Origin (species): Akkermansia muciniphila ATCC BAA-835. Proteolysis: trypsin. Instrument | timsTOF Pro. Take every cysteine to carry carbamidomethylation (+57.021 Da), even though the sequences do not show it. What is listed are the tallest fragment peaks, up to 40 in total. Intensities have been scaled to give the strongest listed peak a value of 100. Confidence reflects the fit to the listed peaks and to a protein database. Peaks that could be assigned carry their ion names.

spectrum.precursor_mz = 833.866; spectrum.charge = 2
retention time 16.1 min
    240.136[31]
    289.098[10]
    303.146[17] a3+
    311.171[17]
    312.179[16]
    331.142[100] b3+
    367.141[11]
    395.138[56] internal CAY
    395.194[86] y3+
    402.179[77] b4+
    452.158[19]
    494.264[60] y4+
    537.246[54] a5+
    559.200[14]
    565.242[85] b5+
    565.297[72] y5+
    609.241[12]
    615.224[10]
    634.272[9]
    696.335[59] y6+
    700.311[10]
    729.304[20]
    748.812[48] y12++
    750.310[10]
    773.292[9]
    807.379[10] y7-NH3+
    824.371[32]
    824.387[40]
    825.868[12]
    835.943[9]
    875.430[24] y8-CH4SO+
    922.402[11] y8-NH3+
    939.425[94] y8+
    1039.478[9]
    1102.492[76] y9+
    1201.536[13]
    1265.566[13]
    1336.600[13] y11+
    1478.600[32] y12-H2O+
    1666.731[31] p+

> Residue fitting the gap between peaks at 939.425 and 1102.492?
Gap: 163.067 | Match: tyrosine (Y) | Residue mass: 163.063

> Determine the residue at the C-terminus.
The residue is lysine (K).

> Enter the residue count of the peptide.
Peptide length = 14 residues.

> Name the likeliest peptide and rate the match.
{"GICAYYDQMAVM(+15.99)TK": 0.99}